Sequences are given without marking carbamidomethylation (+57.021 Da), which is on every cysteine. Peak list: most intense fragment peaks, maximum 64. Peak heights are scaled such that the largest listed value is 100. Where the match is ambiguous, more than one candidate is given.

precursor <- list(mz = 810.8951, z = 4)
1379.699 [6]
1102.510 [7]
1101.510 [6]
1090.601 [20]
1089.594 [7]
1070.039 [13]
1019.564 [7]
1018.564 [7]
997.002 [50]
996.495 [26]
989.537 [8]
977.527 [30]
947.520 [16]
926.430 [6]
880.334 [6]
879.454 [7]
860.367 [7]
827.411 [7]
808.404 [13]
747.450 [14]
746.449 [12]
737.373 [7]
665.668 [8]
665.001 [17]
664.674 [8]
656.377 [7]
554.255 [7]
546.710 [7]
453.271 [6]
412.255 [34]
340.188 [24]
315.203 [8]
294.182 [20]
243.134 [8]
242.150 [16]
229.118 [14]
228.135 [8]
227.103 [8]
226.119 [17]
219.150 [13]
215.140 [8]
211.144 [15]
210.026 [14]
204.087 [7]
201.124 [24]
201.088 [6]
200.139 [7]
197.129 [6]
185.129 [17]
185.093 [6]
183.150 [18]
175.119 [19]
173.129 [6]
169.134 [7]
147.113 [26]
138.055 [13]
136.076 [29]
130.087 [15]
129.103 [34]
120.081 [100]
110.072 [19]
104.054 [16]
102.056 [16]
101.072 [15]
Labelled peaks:
m/z 101.07: imm. Q
m/z 102.06: imm. E
m/z 110.07: imm. H
m/z 120.08: imm. F
m/z 129.10: y1-H2O
m/z 130.09: y1-NH3
m/z 147.11: y1
m/z 200.14: y2-H2O
m/z 201.12: y2-NH3
m/z 315.20: y3
m/z 340.19: int(PLE)
m/z 412.26: y4
m/z 453.27: int(PLEL)
m/z 656.38: y6
m/z 664.67: y18^3
m/z 860.37: b8
m/z 977.53: y9
m/z 996.50: y18^2
m/z 997.00: y18^2+i
m/z 1070.04: y19^2
m/z 1090.60: y10
m/z 1101.51: b10
m/z 1102.51: b10+i
m/z 1379.70: y13
Assignment: ASTDNEELLQFPLELCSDSLPSHPFPPAK at M+1
How sure: 90%
Theoretical neutral mass: 3238.5492 Da
Backbone bonds with an ion: 10 of 28
Protein: C2 domain-containing protein 5 (C2CD5, Q86YS7)
Protein's organism: Homo sapiens
Neutral mass: 3239.551 Da (M+1 peak)
Residues the ladder does not order: A1-L8, L9-Q10, P12-C16, S17-S19, P21-H23, P24-F25, P27-A28

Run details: Sampled organism(s): Homo sapiens. Conditions of this sample: material: kidney tissue; method: LC-MS/MS, Q Exactive HF. Protease for the digest: trypsin. The experiment used HCD for fragmentation.